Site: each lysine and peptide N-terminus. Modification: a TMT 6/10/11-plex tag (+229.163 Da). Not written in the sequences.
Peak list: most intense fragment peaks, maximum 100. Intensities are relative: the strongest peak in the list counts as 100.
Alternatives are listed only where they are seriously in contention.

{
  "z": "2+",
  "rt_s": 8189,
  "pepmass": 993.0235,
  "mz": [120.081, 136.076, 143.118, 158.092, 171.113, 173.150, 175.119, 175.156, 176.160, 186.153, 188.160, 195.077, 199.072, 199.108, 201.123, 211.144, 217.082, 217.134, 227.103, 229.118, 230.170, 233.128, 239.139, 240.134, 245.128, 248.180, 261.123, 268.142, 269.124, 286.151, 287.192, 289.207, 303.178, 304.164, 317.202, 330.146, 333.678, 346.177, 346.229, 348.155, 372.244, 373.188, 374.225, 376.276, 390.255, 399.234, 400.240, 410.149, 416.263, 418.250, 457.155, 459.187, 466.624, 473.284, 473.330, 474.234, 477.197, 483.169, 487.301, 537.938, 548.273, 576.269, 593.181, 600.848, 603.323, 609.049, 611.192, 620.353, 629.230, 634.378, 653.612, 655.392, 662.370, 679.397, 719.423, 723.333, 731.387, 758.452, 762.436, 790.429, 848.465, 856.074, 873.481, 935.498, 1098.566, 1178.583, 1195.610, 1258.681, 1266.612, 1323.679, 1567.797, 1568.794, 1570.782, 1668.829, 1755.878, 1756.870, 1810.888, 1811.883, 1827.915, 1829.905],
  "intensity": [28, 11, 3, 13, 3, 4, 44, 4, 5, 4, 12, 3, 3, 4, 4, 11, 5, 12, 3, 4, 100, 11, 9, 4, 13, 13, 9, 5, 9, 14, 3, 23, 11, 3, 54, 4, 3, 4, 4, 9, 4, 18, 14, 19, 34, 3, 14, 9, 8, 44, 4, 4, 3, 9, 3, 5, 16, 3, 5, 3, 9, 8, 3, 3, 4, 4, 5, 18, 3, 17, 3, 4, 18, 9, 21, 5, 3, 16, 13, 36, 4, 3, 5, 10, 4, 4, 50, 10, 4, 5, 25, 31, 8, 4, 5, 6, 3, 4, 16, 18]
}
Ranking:
1) STPFQPYSEVFGIQR, 75%
2) STPFQPYSEVFGLQR, 20%
Mass alone cannot separate the I and L versions.
Fragment assignments for the first candidate:
175.119	y1 +R
303.178	y2 +Q
416.263	y3 +I
473.284	y4 +G
620.353	y5 +F
719.423	y6 +V
848.465	y7 +E
935.498	y8 +S
1098.566	y9 +Y
1195.610	y10 +P
1323.679	y11 +Q
1567.797	y13 +PF
1668.829	y14 +T
317.202	b1 +S
418.250	b2 +T
662.370	b4 +PF
790.429	b5 +Q
1266.612	b9
158.092	y1-NH3
286.151	y2-NH3
399.234	y3-NH3
603.323	y5-NH3
1178.583	y10-NH3
400.240	b2-H2O
289.207	a1
390.255	a2
487.301	a3
634.378	a4
762.436	a5
143.118	GI-CO internal
171.113	GI internal
199.072	SE-H2O internal
199.108	TP internal
201.123	EV-CO internal
217.082	SE internal
217.134	PF-CO internal
229.118	EV internal
233.128	PY-CO internal
245.128	PF internal
261.123	PY internal
304.164	VFG internal
330.146	PYS-H2O internal
346.177	TPF internal
348.155	PYS internal
373.188	PFQ internal
474.234	TPFQ internal
477.197	PYSE internal
576.269	PYSEV internal
723.333	PYSEVF internal
120.081	imm F
136.076	imm Y
230.170	tag ion
1568.794	y13 iso1

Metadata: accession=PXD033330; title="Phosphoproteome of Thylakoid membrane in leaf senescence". Sample from Arabidopsis thaliana. The study asks how the thylakoid kinase STN7 affects leaf senescence in Arabidopsis. Thylakoid membrane proteomes and phosphoproteomes from wild type and stn7 mutant leaves across senescence were compared using 6-plex TMT labelling, with all conditions mixed in each run. Thylakoid membrane proteins digested, TMT 6-plex labelled, mid-pH RPLC fractionated (24 concatenated fractions, 12 combined for Fe3+-NTA IMAC phosphopeptide enrichment); nanoLC (100 cm C18, 240 min gradient) Q Exactive HCD data-dependent acquisition. The sample: material: leaf thylakoid membrane; extract: phosphopeptides (Fe3+-NTA IMAC enrichment); fraction: 03. For digestion, trypsin was used. Instrument: Q Exactive.